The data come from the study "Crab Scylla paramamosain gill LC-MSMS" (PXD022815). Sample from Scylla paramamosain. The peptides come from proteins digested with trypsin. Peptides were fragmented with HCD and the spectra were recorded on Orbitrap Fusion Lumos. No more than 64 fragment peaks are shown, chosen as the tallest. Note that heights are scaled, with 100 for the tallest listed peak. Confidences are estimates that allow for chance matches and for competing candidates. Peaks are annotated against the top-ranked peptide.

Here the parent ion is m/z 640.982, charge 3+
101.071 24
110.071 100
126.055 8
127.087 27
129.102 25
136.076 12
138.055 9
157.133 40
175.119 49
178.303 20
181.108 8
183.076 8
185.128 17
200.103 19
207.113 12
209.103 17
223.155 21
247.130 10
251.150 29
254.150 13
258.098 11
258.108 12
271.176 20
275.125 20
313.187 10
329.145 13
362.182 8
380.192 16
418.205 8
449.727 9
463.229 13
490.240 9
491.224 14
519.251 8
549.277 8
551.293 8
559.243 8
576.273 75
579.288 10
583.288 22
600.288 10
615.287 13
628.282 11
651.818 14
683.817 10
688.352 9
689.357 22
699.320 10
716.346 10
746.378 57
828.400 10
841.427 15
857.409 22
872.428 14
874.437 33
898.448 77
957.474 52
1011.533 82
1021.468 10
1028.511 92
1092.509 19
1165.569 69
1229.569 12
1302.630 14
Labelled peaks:
- 110.071: immonium H
- 1028.511: y10-CH4SO
- 576.273: y5
- 1165.569: y11-CH4SO
- 746.378: y7
- 957.474: y9-CH4SO
- 175.119: y1
- 157.133: a2
- 874.437: y8
- 101.071: immonium Q
- 689.357: y6
- 857.409: y8-NH3
- 583.288: y11-CH4SO++
- 1092.509: y10
- 185.128: b2
- 380.192: int(ELH)
- 1302.630: y12-CH4SO
- 651.818: y12-CH4SO++
- 329.145: int(AQE)
- 615.287: y11++
- 1229.569: y11
- 1021.468: y9
- 683.817: y12++
- 313.187: b3
- 519.251: y4
- 418.205: y3
- 362.182: int(ELH-H2O)
- 559.243: y5-NH3
Shortlist:
1. LAQELHHAM[Oxidation]QGIGTNER | 99%
Modified residues: oxidation on M9
Chemical formula: C79H129N27O27S
Intensity explained: 57%
Bond coverage: 13 of 16
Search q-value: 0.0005
Species: Scylla paramamosain
Measured neutral mass: 1919.924 Da